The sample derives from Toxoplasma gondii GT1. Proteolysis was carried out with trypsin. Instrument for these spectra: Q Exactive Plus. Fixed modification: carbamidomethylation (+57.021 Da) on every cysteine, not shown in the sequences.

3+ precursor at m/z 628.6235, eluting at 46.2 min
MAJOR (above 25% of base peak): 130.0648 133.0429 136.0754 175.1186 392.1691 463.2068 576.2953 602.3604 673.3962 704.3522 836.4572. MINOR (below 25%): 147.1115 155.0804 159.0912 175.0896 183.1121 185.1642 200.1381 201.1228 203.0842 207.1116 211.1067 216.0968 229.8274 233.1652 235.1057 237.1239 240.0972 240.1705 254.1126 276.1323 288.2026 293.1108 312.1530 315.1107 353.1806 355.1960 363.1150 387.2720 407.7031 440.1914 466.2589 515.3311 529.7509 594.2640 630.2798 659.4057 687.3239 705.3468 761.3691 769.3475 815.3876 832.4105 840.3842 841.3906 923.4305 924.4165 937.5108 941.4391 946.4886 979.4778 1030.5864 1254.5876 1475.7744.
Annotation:
y1 +R: 175.12
y3 +GC: 392.17
y4 +A: 463.21
y5 +L: 576.30
y6 +Q: 704.35
y7 +Q: 832.41
y8 +F: 979.48
y11 +SST: 1254.59
y14 2+ +PGI: 761.37
y15 2+ +C: 841.39
b2 +AM: 203.08
b3 +C: 363.12
b6 +PGI: 630.28
y6-NH3: 687.32
y7-NH3: 815.39
a2: 175.09
internal CPG: 315.11
internal PGIS: 355.20
imm(C(cam)): 133.04
Possible peptides: {"AMCPGISSTFQQLAGCR": "99%"}
Formula: C77H126N24O25S3; Calculated monoisotopic mass: 1882.8488 Da; Mass error: -0.1 ppm; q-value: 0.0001; Protein's organism: Toxoplasma gondii; Order not shown by the fragments: A1-M2, P4-I6, S7-T9, G15-C16